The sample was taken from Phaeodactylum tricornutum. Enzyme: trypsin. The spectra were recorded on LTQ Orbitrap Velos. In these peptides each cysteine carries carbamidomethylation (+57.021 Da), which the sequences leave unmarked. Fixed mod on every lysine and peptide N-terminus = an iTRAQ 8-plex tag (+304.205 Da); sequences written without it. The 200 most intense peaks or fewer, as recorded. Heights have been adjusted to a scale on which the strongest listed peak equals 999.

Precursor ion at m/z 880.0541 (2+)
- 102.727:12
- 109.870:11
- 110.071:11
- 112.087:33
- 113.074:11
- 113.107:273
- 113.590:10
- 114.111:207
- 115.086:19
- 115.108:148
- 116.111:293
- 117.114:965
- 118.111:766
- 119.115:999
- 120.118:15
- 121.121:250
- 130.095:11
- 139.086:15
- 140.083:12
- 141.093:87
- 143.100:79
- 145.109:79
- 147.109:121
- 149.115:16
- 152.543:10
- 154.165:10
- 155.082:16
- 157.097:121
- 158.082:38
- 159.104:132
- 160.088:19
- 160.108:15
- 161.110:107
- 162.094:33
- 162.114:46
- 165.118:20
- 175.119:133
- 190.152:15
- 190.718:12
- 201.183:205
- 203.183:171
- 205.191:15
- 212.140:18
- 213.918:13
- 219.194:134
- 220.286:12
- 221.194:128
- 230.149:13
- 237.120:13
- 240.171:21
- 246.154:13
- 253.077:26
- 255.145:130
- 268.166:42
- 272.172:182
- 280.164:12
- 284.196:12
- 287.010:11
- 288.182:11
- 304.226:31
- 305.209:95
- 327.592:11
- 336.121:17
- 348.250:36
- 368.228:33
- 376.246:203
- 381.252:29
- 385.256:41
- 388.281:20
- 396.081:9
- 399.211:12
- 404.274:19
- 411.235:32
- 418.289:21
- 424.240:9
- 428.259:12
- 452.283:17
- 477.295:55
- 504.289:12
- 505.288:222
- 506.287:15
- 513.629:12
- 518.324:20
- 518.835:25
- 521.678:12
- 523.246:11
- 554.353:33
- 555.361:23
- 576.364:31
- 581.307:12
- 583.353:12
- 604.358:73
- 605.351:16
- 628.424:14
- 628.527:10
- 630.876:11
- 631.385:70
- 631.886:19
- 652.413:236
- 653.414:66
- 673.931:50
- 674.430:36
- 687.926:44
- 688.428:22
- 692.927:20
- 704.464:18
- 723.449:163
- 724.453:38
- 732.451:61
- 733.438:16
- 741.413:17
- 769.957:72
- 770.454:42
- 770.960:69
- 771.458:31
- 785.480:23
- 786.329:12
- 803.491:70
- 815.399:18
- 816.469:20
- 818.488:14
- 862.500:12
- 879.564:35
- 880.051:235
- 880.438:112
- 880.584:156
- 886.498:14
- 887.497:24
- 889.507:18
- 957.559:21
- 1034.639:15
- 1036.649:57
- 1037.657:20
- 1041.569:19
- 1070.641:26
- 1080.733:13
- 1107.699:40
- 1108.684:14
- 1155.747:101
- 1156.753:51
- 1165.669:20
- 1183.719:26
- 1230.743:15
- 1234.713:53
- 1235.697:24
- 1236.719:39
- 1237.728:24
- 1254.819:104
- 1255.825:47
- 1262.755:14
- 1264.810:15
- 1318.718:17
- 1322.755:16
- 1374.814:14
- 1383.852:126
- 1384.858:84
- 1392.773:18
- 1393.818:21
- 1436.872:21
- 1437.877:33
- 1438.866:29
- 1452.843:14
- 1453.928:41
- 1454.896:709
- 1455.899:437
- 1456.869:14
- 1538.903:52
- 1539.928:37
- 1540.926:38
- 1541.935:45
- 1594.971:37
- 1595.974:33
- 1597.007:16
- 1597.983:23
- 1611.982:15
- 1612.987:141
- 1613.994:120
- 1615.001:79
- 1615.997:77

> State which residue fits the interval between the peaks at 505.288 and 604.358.
Here the gap is 99.070, a match for valine (V) with its residue mass of 99.068.

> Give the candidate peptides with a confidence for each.
  AEVKAPGIIPR | 0.99

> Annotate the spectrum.
112.087 (imm. R-NH3), 113.107 (reporter), 114.111 (reporter), 115.108 (reporter), 116.111 (reporter), 117.114 (reporter), 118.111 (reporter), 119.115 (reporter), 120.118 (reporter), 121.121 (reporter), 175.119 (y1), 255.145 (y2-NH3), 268.166 (internal-PGI), 272.172 (y2), 284.196 (internal-GII), 305.209 (intact tag), 348.250 (a1), 368.228 (y3-NH3), 376.246 (b1), 385.256 (y3), 477.295 (a2), 505.288 (b2), 506.287 (b2 iso1), 554.353 (b5^2), 576.364 (a3), 604.358 (b3), 631.385 (b7^2), 631.886 (b7^2 iso1), 652.413 (y6), 653.414 (y6 iso1), 687.926 (b8^2), 688.428 (b8^2 iso1), 723.449 (y7), 724.453 (y7 iso1), 732.451 (internal-EVKA), 880.051 (prec^2), 1036.649 (b4), 1037.657 (b4 iso1), 1107.699 (b5), 1155.747 (y8), 1156.753 (y8 iso1), 1254.819 (y9), 1255.825 (y9 iso1), 1383.852 (y10), 1384.858 (y10 iso1)

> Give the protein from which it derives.
ATP synthase subunit alpha (PTTT1_LOCUS15819, A0A8J9S2W4), residues 147 to 157; the same sequence is also encoded elsewhere (other genes: 1).

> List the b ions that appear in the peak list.
b1, b2, b3, b4, b5, b7 and b8.

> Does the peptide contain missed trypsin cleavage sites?
Cleavage did not occur after K4; the total is 1.

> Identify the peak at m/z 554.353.
What appears at m/z 554.353 is b5^2, namely the first 5 residues (AEVKA), charge 2+.